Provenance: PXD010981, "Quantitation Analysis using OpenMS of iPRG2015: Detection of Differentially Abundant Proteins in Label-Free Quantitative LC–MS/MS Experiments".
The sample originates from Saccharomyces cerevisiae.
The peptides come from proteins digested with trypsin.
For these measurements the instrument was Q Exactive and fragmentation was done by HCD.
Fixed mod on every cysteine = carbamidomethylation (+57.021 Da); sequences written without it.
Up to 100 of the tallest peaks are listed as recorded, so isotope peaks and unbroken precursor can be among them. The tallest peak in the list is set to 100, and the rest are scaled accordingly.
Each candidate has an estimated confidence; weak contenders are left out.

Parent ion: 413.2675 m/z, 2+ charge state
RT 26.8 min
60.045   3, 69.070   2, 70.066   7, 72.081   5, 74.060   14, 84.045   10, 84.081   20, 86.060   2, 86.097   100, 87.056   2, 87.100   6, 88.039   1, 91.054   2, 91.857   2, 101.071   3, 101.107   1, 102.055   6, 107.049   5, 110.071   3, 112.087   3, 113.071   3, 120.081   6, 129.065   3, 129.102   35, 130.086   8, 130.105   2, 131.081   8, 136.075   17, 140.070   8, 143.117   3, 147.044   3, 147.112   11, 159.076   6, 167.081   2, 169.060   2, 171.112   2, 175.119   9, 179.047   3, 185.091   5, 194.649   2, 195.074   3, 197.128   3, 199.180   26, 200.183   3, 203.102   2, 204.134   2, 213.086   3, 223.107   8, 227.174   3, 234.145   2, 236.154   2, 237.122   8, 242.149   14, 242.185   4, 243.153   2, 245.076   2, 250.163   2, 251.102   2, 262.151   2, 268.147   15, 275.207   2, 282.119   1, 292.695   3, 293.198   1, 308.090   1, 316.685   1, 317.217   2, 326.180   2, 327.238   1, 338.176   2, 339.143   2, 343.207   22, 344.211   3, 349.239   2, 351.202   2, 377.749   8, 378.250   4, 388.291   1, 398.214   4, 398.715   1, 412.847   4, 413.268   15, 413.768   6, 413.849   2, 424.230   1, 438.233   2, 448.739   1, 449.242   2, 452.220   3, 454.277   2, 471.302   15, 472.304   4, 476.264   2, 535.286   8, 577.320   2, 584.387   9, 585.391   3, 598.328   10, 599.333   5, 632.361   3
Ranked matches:
1) AGLLKPAR - firm, 99%
Mods: none | Formula: C37H68N12O9 | Calculated monoisotopic mass: 824.5232 Da | Precursor mass error: -3.4 ppm | Share of listed intensity explained: 44% | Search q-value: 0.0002 | Protein match: Ribosome biogenesis protein ALB1 (ALB1, P47019) | Organism: Saccharomyces cerevisiae | Precursor neutral mass: 824.520 Da
Marked peaks: 86.097 [imm. L/I] | 343.207 [y3+] | 84.081 [imm. K-NH3] | 413.268 [parent++] | 471.302 [y4+] | 242.149 [b3+] | 175.119 [y1+] | 584.387 [y5+] | 377.749 [y7++] | 70.066 [imm. P] | 413.768 [parent++ isotope] | 87.100 [imm. L/I isotope] | 472.304 [y4+ isotope] | 378.250 [y7++ isotope] | 585.391 [y5+ isotope] | 129.065 [b2+] | 344.211 [y3+ isotope] | 101.071 [a2+] | 292.695 [y5++] | 112.087 [imm. R-NH3] | 326.180 [y3-NH3+] | 454.277 [y4-NH3+] | 349.239 [y6++] | 236.154 [y4++] | 243.153 [b3+ isotope] | 101.107 [imm. K] | 293.198 [y5++ isotope]